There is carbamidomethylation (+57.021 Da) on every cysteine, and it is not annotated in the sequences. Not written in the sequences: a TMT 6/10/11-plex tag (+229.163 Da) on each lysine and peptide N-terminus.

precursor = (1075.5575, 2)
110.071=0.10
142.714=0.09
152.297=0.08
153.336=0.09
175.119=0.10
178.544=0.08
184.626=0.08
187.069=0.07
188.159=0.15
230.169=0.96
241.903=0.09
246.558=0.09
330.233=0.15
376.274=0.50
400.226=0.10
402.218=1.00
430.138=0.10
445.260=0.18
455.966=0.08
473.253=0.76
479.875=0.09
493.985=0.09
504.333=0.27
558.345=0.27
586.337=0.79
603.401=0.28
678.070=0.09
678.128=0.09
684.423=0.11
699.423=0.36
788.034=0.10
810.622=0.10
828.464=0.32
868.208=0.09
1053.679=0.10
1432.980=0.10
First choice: GDALIEMESEQDVQK
Probability correct: 99%
Next best: none in contention
Molecular formula: C85[13C]8H154N20[15N]2O33S
Theoretical neutral mass: 2149.0978 Da
Share of listed intensity explained: 71%
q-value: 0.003
Protein: G-rich sequence factor 1 (GRSF1, Q12849)
Organism: Homo sapiens
Peak annotations:
* 187.069 = internal DA
* 230.169 = cleaved tag
* 376.274 = y1
* 402.218 = b2
* 445.260 = a3
* 473.253 = b3
* 504.333 = y2
* 558.345 = a4
* 586.337 = b4
* 603.401 = y3
* 699.423 = b5
* 828.464 = b6

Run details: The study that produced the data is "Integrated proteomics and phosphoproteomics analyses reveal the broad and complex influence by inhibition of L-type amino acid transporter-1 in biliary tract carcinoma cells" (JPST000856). The sample was prepared from Homo sapiens. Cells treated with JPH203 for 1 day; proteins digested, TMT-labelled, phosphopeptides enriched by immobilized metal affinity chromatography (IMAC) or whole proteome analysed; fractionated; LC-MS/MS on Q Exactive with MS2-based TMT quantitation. Conditions of this sample: strain: KKU-100; material: biliary tract cancer cells; extract: whole proteome. The proteins underwent trypsin digestion. For these measurements the instrument was Q Exactive.